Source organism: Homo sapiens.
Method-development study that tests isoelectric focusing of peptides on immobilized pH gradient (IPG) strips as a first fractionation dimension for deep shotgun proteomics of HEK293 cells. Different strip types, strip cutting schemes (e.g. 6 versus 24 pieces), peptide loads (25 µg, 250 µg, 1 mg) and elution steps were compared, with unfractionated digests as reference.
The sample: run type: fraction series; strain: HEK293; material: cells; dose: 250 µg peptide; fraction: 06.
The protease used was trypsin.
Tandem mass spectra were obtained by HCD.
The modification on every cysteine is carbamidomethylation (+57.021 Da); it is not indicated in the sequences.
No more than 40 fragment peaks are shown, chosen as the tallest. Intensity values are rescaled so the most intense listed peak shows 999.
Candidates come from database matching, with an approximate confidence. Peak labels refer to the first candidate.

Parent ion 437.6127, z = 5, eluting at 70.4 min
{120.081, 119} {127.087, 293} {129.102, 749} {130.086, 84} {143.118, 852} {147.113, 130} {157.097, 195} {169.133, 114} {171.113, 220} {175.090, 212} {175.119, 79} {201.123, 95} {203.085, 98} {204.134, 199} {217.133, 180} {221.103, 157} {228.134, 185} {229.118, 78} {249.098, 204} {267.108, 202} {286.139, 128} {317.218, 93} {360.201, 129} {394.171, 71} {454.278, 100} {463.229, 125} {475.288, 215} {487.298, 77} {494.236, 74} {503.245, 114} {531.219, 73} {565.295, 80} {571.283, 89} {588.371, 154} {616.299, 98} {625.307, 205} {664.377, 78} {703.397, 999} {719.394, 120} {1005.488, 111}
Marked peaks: 129.10 (a2) | 625.31 (y12^2+) | 204.13 (y2) | 157.10 (b2) | 228.13 (b3) | 147.11 (y1) | 360.20 (y6^2+) | 463.23 (internal-PVEH) | 719.39 (y6) | 120.08 (Imm-F) | 503.25 (y10^2+) | 1005.49 (y10) | 454.28 (y4) | 317.22 (y3) | 571.28 (y16^3+) | 130.09 (y1-NH3) | 531.22 (internal-PFGGGN(+0.98))
Likeliest peptide: GVAMNPVEHPFGGGN(+0.98)HQHIGK [firm]
Molecular formula: C95H142N30O28S; Calculated monoisotopic mass: 2183.0331 Da; Mass error: -2.7 ppm; Intensity explained: 37%; Protein's organism: Homo sapiens; Order not fixed by the main ion series: G1-V2, M4-N5, P6-H9, P10-F11, G12-N15, H16-Q17